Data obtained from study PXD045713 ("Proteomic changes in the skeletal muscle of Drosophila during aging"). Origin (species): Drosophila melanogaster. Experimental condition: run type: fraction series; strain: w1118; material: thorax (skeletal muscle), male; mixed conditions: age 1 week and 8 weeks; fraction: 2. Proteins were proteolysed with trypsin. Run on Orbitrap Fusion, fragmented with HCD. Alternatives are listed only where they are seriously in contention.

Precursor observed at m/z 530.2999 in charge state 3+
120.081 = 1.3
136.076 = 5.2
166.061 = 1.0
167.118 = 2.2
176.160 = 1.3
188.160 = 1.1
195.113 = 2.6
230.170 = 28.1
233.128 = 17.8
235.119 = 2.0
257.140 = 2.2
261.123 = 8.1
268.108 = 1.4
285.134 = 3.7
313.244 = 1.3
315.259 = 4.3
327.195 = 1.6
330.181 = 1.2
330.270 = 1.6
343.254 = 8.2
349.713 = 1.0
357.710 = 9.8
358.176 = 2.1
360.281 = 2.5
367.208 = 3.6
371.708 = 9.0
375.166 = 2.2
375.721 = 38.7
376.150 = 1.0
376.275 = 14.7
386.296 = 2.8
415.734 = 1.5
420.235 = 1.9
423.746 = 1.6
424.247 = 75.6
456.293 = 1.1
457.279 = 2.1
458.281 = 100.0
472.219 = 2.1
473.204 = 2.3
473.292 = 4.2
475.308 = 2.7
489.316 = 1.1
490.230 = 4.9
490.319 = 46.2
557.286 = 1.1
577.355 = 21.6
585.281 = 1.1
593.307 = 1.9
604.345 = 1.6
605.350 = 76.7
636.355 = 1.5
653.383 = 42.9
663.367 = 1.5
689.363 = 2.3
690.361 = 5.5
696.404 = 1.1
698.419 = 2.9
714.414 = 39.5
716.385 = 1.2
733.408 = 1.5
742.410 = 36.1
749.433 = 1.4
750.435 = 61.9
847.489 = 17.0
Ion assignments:
| m/z | ion |
|---|---|
| 120.081 | Imm-F |
| 136.076 | Imm-Y |
| 167.118 | PP-28 internal |
| 195.113 | PP internal |
| 230.170 | tag ion |
| 233.128 | PY-28 internal |
| 235.119 | HP internal |
| 257.140 | FH-28 internal |
| 261.123 | PY internal |
| 285.134 | FH internal |
| 315.259 | a(1) |
| 327.195 | y(3)^2+ |
| 343.254 | b(1) |
| 358.176 | PPY internal |
| 367.208 | y(4)-17^2+ |
| 371.708 | b(4)^2+ |
| 375.166 | PYN internal |
| 375.721 | y(4)^2+ |
| 376.275 | y(1) |
| 415.734 | y(5)-17^2+ |
| 420.235 | b(5)^2+ |
| 424.247 | y(5)^2+ |
| 458.281 | b(2) |
| 472.219 | PPYN internal |
| 473.292 | y(2)-17 |
| 490.319 | y(2) |
| 577.355 | a(3) |
| 605.350 | b(3) |
| 636.355 | y(3)-17 |
| 653.383 | y(3) |
| 714.414 | a(4) |
| 733.408 | y(4)-17 |
| 742.410 | b(4) |
| 750.435 | y(4) |
| 847.489 | y(5) |
Peptide call: [+229.1629]-LDFHPPYNK[+229.1629] (prob. 99%)
Modifications: a TMT 6/10/11-plex tag on the N-terminus and a TMT 6/10/11-plex tag on K9
Formula: C70[13C]8H115N15[15N]2O18
Calculated monoisotopic mass: 1587.8815 Da
Protein match: Serpin, putative (Spn43Ab, Q9U5W8)
Residues: 139-147
Neutral mass: 1587.878 Da
Order not fixed by the main ion series: none